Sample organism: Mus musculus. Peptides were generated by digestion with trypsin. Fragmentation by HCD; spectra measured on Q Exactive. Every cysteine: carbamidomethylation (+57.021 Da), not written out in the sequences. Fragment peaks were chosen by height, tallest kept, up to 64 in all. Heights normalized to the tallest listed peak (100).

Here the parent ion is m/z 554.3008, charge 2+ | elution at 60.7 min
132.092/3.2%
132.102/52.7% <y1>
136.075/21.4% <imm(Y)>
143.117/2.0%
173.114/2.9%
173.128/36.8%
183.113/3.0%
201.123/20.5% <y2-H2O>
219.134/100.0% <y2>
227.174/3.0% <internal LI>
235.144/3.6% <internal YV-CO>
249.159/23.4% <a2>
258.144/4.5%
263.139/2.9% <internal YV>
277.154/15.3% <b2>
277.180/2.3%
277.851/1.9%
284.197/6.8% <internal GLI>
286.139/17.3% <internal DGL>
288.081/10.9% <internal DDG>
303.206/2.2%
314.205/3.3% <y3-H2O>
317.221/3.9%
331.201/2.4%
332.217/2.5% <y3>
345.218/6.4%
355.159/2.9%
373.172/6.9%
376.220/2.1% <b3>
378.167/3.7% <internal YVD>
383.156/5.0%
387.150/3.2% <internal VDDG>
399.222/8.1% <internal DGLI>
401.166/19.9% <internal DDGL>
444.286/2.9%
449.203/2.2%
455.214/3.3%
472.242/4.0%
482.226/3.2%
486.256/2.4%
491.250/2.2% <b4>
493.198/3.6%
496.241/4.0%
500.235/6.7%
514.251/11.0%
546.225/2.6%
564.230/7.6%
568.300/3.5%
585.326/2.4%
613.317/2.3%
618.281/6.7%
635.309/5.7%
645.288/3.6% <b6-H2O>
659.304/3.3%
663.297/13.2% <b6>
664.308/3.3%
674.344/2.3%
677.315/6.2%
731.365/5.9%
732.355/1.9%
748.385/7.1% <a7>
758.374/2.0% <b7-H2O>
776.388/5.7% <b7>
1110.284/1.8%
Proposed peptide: IYVDDGLISL (almost certain, 99%)
Theoretical neutral mass: 1106.5859 Da | Share of listed intensity explained: 66% | From protein: Pyruvate kinase PKM (Pkm, P52480) | Species: Mus musculus | Cleavage: one end was not made by the enzyme